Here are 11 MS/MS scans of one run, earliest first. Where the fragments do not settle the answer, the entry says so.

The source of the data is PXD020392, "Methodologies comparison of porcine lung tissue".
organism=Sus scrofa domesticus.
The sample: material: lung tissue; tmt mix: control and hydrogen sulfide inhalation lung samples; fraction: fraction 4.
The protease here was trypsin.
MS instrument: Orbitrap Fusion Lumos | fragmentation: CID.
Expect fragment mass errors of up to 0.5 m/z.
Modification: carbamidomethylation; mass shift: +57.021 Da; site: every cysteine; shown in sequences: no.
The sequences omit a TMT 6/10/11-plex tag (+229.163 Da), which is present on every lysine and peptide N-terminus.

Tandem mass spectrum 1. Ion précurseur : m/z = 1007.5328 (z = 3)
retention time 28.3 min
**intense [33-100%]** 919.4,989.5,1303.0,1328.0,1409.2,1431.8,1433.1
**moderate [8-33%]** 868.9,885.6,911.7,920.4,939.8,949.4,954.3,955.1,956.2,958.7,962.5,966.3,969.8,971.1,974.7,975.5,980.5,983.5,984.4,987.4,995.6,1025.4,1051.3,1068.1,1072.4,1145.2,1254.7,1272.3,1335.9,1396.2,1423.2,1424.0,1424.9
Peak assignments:
919.4: y6
1068.1: y12 2+
1303.0: y16 2+
868.9: y16 3+
1051.3: b12 2+
1272.3: b16 2+
920.4: y6 isotope
Peptide: GEPENEEKEENKPSEETK isolated at M+1
Match probability: 0.50
Observed mass: 3019.577 Da (M+1 peak)

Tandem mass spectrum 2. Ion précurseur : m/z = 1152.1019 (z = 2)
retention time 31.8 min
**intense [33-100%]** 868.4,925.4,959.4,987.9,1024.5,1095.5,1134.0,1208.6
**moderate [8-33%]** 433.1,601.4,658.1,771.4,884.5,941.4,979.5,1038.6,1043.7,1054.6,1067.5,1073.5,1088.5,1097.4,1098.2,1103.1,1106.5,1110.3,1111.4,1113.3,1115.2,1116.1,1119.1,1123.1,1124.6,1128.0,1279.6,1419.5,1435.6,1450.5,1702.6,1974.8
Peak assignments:
433.1: y2
601.4: y4
771.4: y6
884.5: y7
941.4: y8
1054.6: y9
1208.6: y11
1279.6: y12
959.4: y19 2+
1974.8: y20
987.9: y20 2+
1024.5: b9
1095.5: b10
1419.5: b14
1067.5: a10
Peptide: VGPP[Oxidation]GP[Oxidation]SGNAGPP[Oxidation]GP[Oxidation]P[Oxidation]GPAGK
Match probability: 0.25
Runners-up: VGP[Oxidation]P[Oxidation]GPSGNAGPP[Oxidation]GP[Oxidation]P[Oxidation]GPAGK (0.25); VGPP[Oxidation]GP[Oxidation]SGNAGP[Oxidation]P[Oxidation]GPP[Oxidation]GPAGK (0.10); VGP[Oxidation]P[Oxidation]GPSGNAGP[Oxidation]P[Oxidation]GPP[Oxidation]GPAGK (0.10)
The fragments leave the site open.
Observed mass: 2302.189 Da

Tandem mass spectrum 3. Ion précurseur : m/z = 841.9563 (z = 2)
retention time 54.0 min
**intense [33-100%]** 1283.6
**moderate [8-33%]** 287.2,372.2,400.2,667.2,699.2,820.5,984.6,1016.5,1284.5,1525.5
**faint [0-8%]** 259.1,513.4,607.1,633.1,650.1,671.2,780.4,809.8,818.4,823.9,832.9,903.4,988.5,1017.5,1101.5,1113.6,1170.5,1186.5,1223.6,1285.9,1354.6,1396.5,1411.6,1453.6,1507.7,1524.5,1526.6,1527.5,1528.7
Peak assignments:
667.2: y7
780.4: y8
984.6: y10
1113.6: y11
1170.5: y12
1283.6: y13
1396.5: y14
287.2: b1
699.2: b5
903.4: b7
1016.5: b8
1186.5: b10
1354.6: b12
1411.6: b13
650.1: y7-NH3
820.5: y9-NH3
259.1: a1
372.2: a2
671.2: a5
818.4: a6
988.5: a8
400.2: b2 or y4
832.9: prec-H2O 2+
1017.5: b8 isotope
1284.5: y13 isotope
Peptide: GIP[Oxidation]GEFGLP[Oxidation]GPAGPR
Match probability: 0.75
Observed mass: 1681.898 Da

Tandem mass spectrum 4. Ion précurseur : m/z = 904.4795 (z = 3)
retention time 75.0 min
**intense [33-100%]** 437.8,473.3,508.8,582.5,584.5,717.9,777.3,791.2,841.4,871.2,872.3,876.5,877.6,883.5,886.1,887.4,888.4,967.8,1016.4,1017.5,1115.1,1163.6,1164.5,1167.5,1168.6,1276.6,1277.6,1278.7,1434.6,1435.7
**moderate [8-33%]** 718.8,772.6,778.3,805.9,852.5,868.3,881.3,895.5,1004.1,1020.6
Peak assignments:
1167.5: y10
1434.6: y13
717.9: y13 2+
883.5: y16 2+
967.8: y18 2+
777.3: b5
1163.6: b9
1276.6: b10
772.6: b13 2+
778.3: b5 isotope
1164.5: b9 isotope
1168.6: y10 isotope
1277.6: b10 isotope
1435.7: y13 isotope
Peptide: IVYGDPAAFLPGLPQQGVVHCSR isolated at M+1
Match probability: 0.80
Observed mass: 2710.417 Da (M+1 peak)

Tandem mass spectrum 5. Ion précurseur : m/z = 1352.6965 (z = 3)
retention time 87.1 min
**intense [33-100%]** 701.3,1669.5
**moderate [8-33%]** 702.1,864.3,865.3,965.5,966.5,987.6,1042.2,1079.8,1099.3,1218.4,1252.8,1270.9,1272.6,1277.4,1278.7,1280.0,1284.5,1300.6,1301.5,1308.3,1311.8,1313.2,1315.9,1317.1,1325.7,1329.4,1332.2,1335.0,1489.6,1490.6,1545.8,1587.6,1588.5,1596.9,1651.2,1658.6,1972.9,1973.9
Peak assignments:
701.3: y4
864.3: y5
965.5: y6
1277.4: y9
1042.2: y16 2+
702.1: y4 isotope
865.3: y5 isotope
Peptide: AWVNQLETQTGEASNLPYDVTTEQALTYPEVK isolated at M+2
Match probability: 0.35
Runners-up: AWVN[Deamidated]QLETQTGEASNLPYDVTTEQALTYPEVK isolated at M+1 (0.15); AWVNQLETQ[Deamidated]TGEASNLPYDVTTEQALTYPEVK isolated at M+1 (0.05)
Either deamidation, or the instrument picked a heavier isotope.
Observed mass: 4055.068 Da (M+2 peak)

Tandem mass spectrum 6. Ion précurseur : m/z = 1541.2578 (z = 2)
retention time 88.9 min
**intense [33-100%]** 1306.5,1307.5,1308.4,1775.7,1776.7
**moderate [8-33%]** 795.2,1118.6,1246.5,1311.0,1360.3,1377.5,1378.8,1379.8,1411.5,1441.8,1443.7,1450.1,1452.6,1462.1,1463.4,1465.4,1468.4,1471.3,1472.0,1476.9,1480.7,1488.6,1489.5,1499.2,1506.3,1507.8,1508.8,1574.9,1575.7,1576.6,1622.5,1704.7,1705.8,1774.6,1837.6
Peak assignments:
795.2: y7
1306.5: y12
1377.5: y13
1506.3: y14
1118.6: b7
1246.5: b8
1575.7: b11
1704.7: b12
1775.7: b13
1488.6: y14-H2O
1443.7: b10-NH3
1489.5: y14-H2O isotope
1576.6: b11 isotope
1776.7: b13 isotope
Peptide: TLEN[Deamidated]WMLQTLDEAPPTSEPEAEPPR
Match probability: 0.40
Runners-up: TLENWMLQTLDEAPPTSEPEAEPPR isolated at M+1 (0.40)
Either deamidation, or the instrument picked a heavier isotope.
Observed mass: 3080.501 Da

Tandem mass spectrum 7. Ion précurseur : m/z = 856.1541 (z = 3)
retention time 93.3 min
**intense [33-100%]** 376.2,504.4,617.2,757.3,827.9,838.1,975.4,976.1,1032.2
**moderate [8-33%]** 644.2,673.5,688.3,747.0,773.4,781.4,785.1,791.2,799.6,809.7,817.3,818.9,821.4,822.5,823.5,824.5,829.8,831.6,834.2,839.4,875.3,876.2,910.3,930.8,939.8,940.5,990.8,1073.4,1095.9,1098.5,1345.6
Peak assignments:
376.2: y1
504.4: y2
688.3: y4
817.3: y5
829.8: y13 2+
821.4: b5
1345.6: b10
673.5: b10 2+
747.0: b11 2+
818.9: b13 2+
875.3: b14 2+
939.8: b15 2+
975.4: b16 2+
1032.2: b17 2+
1095.9: b18 2+
809.7: b13-H2O 2+
617.2: y3 or b9 2+
781.4: y12 2+ or b12-H2O 2+
Peptide: TIVN[Deamidated]YSPNLIFSGIEAIQK
Match probability: 0.90
PTMs: deamidation on N4; Mass error: -2.1 ppm; Observed mass: 2565.440 Da

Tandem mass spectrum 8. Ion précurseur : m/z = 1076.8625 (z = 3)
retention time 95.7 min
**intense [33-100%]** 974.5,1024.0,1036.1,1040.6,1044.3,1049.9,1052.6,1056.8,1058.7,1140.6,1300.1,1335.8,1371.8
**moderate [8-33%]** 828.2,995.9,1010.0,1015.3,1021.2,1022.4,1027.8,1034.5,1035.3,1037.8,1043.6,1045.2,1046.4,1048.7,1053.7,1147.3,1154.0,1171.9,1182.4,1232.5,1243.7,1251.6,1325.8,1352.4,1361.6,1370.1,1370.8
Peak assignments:
1022.4: y7
1182.4: y8
974.5: b16 2+
1024.0: b17 2+
1370.1: b23 2+
1325.8: b22-H2O 2+
1015.3: y15 2+ or b17-H2O 2+
Peptide: GPN[Deamidated]GNSAPFQLQMFDIVCSTSWANK
Match probability: 0.40
Runners-up: GPNGN[Deamidated]SAPFQLQMFDIVCSTSWANK (0.10)
The fragments leave the site open.
Observed mass: 3227.566 Da

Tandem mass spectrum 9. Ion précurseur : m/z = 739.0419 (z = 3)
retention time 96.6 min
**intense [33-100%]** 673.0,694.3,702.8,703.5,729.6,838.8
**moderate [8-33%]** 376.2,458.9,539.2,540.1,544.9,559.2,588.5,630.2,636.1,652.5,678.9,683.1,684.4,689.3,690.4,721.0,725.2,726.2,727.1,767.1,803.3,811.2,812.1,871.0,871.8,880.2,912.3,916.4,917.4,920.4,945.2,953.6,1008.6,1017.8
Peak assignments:
683.1: y5
811.2: y7
912.3: y8
803.3: b5
916.4: b6
588.5: b9 2+
652.5: b10 2+
702.8: b11 2+
767.1: b13 2+
880.2: b15 2+
953.6: b16 2+
1017.8: b17 2+
729.6: b12-H2O 2+
871.0: b15-H2O 2+
812.1: y7 isotope
917.4: b6 isotope
Peptide: DVVFLIDGSQTAGPEFQY
Match probability: 0.90
PTMs: only the fixed ones; Mass error: -0.4 ppm; Observed mass: 2214.104 Da; Termini: one end was not made by the enzyme

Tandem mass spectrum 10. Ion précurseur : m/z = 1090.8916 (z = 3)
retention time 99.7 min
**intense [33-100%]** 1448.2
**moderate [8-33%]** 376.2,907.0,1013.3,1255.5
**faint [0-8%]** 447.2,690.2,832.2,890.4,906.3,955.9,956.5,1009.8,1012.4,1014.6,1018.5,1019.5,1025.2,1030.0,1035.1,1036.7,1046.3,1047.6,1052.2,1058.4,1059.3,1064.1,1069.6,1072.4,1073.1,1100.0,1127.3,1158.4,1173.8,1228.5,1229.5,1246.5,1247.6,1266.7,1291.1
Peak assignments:
376.2: y1
447.2: y2
690.2: y4
890.4: y6
1018.5: y7
1246.5: y9
832.2: b5
1058.4: b7
906.3: b13 2+
955.9: b14 2+
1255.5: b19 2+
1448.2: b23 2+
1013.3: y15-NH3 2+
1019.5: y7 isotope
Peptide: LDWTSPEGIYEQYVIEVQEADQAK isolated at M+1
Match probability: 0.85
PTMs: only the fixed ones; Observed mass: 3269.653 Da (M+1 peak)

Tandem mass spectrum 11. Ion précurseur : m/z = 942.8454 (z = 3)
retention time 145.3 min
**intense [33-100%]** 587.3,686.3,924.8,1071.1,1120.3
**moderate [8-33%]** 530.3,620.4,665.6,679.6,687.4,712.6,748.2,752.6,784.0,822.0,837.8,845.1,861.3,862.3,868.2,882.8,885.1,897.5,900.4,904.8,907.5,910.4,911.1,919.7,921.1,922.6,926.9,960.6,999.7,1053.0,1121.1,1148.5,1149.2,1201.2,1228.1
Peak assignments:
530.3: y3
587.3: y4
686.3: y5
679.6: y12 2+
1053.0: y19 2+
1120.3: b21 2+
1148.5: b22 2+
687.4: y5 isotope
Peptide: SGGFSGNLEGEGFVLGGVFVVGPGK isolated at M+1
Match probability: 0.85
PTMs: only the fixed ones; Observed mass: 2825.514 Da (M+1 peak)